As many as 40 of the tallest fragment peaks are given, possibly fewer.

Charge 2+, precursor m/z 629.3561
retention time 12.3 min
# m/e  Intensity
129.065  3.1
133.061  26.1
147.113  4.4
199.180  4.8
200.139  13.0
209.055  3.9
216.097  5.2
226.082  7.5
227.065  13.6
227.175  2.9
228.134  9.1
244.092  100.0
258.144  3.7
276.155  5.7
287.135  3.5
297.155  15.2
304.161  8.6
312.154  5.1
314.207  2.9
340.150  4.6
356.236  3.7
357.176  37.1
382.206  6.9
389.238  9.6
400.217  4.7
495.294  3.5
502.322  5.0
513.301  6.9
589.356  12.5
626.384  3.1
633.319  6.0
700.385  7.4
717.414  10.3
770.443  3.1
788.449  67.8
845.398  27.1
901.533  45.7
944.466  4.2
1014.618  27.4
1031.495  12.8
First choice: DQLIAQSLLEK
Assignment confidence: 99%
Modified residues: none | Formula: C55H96N14O19 | Calculated monoisotopic mass: 1256.6976 Da | Intensity explained: 71% | Bonds covered: 9 of 10 | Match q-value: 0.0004 | Order not shown by the fragments: D1-Q2
Fragment assignments: y1 at 147.113; y2 at 276.155; y3 at 389.238; y4 at 502.322; y5 at 589.356; y6 at 717.414; y7 at 788.449; y8 at 901.533; y9 at 1014.618; b2 at 244.092; b3 at 357.176; y2-H2O at 258.144; y6-NH3 at 700.385; y7-H2O at 770.443; b2-H2O at 226.082; b2-NH3 at 227.065; b3-NH3 at 340.150; a2 at 216.097; int(LI-CO) at 199.180; int(LI) at 227.175; int(AQS) at 287.135; int(SLL) at 314.207; int(IAQS) at 400.217

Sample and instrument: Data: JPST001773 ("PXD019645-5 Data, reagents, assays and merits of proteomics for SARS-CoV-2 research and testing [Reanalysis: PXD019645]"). The protein sample was treated with trypsin for digestion. Measured on Orbitrap Fusion Lumos.